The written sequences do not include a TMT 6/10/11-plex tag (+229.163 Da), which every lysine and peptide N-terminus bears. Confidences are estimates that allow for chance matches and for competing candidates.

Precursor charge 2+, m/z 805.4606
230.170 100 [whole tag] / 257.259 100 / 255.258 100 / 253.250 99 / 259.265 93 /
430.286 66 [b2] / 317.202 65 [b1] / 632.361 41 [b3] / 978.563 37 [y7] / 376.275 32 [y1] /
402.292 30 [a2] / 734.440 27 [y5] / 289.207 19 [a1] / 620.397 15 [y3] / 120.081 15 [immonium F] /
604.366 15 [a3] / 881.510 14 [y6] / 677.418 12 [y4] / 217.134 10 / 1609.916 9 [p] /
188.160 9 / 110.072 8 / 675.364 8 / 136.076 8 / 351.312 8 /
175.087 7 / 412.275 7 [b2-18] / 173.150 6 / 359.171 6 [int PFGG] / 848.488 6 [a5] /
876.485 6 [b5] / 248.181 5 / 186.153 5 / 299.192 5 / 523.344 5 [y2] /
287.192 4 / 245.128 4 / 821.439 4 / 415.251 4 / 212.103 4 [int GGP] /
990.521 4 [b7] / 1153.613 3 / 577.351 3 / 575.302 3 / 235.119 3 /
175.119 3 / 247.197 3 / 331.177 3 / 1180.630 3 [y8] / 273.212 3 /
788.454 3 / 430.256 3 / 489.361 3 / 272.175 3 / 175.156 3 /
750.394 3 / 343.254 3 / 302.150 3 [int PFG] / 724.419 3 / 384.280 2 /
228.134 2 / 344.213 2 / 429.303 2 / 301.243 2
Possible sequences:
1. SLW(ox)PFGGPFK (confidence 90%)
Modified residues: oxidation on W3; Elemental formula: C74[13C]8H118N14[15N]2O17; Calculated mass: 1608.9070 Da; Bonds covered: 9 of 9; From protein: p54 protein (p54, O49927); Residues: 279-288; Organism: Pisum sativum; Precursor neutral mass: 1608.907 Da

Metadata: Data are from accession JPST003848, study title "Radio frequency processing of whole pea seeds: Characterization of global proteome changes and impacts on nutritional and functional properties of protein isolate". The specimen is from Lathyrus oleraceus subsp. oleraceus. Sample conditions: material: seed protein isolate. Digested with trypsin. The instrument was Q Exactive.